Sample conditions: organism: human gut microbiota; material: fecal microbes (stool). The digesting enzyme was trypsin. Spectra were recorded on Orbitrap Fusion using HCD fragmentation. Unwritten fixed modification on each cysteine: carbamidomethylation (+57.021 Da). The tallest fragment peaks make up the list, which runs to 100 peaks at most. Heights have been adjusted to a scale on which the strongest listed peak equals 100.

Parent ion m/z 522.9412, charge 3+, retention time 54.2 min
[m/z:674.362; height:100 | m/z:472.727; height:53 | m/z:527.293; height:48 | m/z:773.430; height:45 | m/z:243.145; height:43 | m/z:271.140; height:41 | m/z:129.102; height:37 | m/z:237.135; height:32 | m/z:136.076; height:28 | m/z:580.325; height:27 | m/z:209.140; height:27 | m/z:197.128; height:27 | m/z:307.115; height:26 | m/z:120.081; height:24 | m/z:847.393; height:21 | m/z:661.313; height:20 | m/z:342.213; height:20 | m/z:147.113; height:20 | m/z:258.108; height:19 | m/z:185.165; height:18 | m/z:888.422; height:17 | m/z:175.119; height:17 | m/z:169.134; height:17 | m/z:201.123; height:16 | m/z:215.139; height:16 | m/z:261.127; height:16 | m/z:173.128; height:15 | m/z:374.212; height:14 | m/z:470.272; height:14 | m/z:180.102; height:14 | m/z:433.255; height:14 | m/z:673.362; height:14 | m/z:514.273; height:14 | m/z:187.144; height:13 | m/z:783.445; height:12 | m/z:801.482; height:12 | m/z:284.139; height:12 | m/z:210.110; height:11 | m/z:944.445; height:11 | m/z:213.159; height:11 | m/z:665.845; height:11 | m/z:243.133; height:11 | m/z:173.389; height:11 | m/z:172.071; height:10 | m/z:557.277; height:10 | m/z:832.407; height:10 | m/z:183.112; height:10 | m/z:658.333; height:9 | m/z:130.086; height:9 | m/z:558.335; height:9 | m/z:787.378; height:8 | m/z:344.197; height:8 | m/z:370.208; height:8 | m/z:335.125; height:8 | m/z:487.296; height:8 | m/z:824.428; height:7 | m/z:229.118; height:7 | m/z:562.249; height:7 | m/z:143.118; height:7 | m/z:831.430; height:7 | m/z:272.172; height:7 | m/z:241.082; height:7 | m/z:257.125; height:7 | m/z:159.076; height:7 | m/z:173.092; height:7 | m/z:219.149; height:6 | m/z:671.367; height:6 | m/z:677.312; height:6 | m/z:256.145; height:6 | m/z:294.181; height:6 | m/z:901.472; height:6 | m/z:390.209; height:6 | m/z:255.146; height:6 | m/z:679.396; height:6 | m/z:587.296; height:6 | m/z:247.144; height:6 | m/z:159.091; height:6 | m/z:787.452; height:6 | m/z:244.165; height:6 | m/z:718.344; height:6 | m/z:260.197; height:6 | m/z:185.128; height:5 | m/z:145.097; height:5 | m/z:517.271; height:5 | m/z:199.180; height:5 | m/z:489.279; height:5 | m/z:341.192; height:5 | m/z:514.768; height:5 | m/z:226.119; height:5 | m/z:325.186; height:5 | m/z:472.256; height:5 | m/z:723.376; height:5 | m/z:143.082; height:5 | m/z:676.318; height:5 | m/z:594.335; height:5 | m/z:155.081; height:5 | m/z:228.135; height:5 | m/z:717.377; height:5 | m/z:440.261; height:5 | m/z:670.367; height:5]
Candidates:
1. HVPVFVTEAM[Oxidation]VGHK (near certain)
PTMs: oxidation on M10; Error: -0.4 ppm; Backbone bonds with an ion: 10 of 13; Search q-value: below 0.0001; Measured neutral mass: 1565.802 Da; Residues whose order the peaks leave open: H1-V2, P3-V4, G12-H13
Peaks accounted for: 120.081 imm(F), 129.102 y1-H2O, 130.086 y1-NH3, 147.113 y1, 209.140 a2, 237.135 b2, 341.192 y3, 433.255 b4, 440.261 y4, 517.271 p-NH3^3, 580.325 b5, 587.296 y5, 594.335 y6-CH4SO, 658.333 y6, 665.845 y12^2, 679.396 b6, 723.376 y7-CH4SO, 787.378 y7, 824.428 y8-CH4SO, 888.422 y8